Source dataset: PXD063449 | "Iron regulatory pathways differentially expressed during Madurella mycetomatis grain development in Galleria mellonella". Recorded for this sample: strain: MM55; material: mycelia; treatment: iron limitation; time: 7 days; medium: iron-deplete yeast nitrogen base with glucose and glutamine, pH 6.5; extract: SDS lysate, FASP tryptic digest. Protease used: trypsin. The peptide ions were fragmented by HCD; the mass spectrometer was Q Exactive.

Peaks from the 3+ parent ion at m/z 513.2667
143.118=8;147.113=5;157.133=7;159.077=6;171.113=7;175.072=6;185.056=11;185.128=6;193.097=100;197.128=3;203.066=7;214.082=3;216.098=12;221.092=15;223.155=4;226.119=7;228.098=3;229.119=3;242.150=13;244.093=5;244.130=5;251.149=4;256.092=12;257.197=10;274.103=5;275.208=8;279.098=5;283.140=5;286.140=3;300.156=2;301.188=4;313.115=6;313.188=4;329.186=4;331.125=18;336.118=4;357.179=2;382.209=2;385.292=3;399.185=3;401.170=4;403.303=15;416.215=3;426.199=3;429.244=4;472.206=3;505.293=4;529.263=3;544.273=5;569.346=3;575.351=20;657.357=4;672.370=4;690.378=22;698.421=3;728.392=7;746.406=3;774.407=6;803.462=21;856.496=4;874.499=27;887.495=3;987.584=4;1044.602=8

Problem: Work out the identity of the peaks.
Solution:
147.113 → y1 +K
275.208 → y2 +K
403.303 → y3 +K
575.351 → y5 +GD
690.378 → y6 +D
803.462 → y7 +I
874.499 → y8 +A
987.584 → y9 +L
1044.602 → y10 +G
221.092 → b2 +GY
336.118 → b3 +D
257.197 → y2-H2O
385.292 → y3-H2O
672.370 → y6-H2O
856.496 → y8-H2O
429.244 → y8-NH3++
193.097 → a2
143.118 → GL-CO internal
157.133 → LA-CO internal
159.077 → SA internal
171.113 → GL internal
175.072 → DS-CO internal
185.056 → DS-H2O internal
185.128 → LA internal
203.066 → DS internal
216.098 → SAG internal
229.119 → ID internal
242.150 → AGL internal
244.130 → DK internal
256.092 → DSA-H2O internal
274.103 → DSA internal
279.098 → YD internal
286.140 → IDG internal
300.156 → AID internal
313.188 → AGLA internal
331.125 → DSAG internal
357.179 → AIDG internal
401.170 → IDGD internal

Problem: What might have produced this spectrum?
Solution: GYDSAGLAIDGDKKK (0.99)